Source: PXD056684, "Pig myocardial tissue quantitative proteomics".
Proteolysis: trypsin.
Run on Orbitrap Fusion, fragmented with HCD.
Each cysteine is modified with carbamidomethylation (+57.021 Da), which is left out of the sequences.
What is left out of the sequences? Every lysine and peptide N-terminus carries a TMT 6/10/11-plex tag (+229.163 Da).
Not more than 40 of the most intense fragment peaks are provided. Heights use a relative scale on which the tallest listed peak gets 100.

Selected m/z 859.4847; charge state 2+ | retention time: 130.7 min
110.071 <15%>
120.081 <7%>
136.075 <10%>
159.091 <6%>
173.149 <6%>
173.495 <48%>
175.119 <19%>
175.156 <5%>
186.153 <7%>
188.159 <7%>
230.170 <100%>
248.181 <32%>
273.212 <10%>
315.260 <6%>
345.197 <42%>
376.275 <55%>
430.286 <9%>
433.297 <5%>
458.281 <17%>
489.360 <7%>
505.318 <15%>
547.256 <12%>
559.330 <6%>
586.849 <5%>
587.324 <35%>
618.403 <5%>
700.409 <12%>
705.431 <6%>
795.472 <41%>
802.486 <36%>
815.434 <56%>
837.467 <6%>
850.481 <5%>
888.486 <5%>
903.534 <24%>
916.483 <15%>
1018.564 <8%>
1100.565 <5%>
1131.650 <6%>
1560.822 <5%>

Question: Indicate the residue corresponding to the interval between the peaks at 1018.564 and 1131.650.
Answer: Spacing 113.086 -> leucine or isoleucine (L/I), residue mass 113.084.

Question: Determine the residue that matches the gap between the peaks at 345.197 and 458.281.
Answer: Gap: 113.084 | Match: leucine or isoleucine (L/I) | Residue mass: 113.084

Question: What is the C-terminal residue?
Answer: K, that is, lysine.

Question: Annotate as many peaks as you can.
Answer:
376.275 y1
505.318 y2
618.403 y3
705.431 y4
802.486 y5
903.534 y6
1018.564 y7
1131.650 y8
345.197 b1
458.281 b2
587.324 b3
700.409 b4
815.434 b5
916.483 b6
1100.565 b8
430.286 a2
559.330 a3
888.486 a6
850.481 p-H2O++
230.170 tag ion

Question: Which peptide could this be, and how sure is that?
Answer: DLELDTPSIEK [confident, 99%]

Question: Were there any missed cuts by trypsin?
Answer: No, none.

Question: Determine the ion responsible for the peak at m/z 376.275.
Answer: The identity of the m/z 376.275 peak is y1: the last residue (K), charge 1+.

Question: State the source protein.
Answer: Ryanodine receptor 2 (A0A4X1UPM2), residues 2910 to 2920 (other genes whose proteins hold it: 13).

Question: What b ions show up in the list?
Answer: b1, b2, b3, b4, b5, b6 and b8.